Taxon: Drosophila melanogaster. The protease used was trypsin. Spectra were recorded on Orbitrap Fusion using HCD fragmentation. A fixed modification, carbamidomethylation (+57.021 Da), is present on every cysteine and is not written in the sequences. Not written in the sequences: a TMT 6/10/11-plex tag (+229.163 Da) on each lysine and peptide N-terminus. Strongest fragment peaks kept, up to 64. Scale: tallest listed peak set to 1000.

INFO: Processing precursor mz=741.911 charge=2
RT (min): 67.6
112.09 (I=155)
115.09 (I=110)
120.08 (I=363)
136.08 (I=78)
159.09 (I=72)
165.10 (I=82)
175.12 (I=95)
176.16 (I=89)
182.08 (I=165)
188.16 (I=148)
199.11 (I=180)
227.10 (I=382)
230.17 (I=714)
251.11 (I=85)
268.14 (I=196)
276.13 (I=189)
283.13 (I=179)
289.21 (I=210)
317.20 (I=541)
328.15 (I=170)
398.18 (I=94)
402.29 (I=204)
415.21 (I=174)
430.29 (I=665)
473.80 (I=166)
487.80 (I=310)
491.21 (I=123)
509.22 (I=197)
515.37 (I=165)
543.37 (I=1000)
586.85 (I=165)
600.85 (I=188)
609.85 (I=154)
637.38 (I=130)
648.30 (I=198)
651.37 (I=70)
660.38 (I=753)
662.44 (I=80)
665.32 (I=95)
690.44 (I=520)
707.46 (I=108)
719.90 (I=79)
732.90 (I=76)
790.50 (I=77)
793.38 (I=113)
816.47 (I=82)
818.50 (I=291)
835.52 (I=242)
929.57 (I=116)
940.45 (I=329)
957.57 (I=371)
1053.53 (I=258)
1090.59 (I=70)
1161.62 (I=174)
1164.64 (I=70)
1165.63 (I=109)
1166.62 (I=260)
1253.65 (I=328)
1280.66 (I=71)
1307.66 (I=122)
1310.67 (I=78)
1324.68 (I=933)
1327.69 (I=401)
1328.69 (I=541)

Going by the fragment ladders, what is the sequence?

Taking the precursor at m/z 741.911 with its charge of 2+, we get a neutral mass of 1481.807 Da.

Reading from the C-terminal end, the y series starts at water plus a proton (19.018):
y1 182.08: +163.06 = Y
y2 283.13: +101.05 = T
y4 509.22: +226.09 = a gap that fits E + P (order open)
y5 665.32: +156.10 = R
y6 793.38: +128.06 = Q
y7 940.45: +147.07 = F
y8 1053.53: +113.08 = L/I
y9 1166.62: +113.09 = L/I
How far from the last y ion to MH+? 316.19 = S with the terminal +229.16

Start at 1.007 (a proton) and follow the b series from the N-terminus:
b1 317.20: +316.19 = S with the terminal +229.16
b2 430.29: +113.09 = L/I
b3 543.37: +113.08 = L/I
b4 690.44: +147.07 = F
b5 818.50: +128.06 = Q

So far the sequence reads SLLFQR[226.09]TY, with masses in place of the unread parts. L is written for L/I.

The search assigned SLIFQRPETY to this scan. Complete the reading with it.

226.09: PE, 226.095 by calculation
Whole peptide: calculated 1481.808 Da, measured 1481.807.

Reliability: confident, 99%
Peak assignments:
112.09 → imm(R-17)
120.08 → imm(F)
136.08 → imm(Y)
182.08 → y1
199.11 → internal PE-28
227.10 → internal PE
230.17 → cleaved tag
276.13 → internal FQ
283.13 → y2
289.21 → a1
317.20 → b1
328.15 → internal PET
402.29 → a2
430.29 → b2
487.80 → b6^2
491.21 → y4-18
509.22 → y4
515.37 → a3
543.37 → b3
600.85 → b8^2
648.30 → y5-17
651.37 → b9^2
662.44 → a4
665.32 → y5
690.44 → b4
732.90 → prec-18^2
790.50 → a5
793.38 → y6
818.50 → b5
940.45 → y7
957.57 → b6-17
1053.53 → y8
1166.62 → y9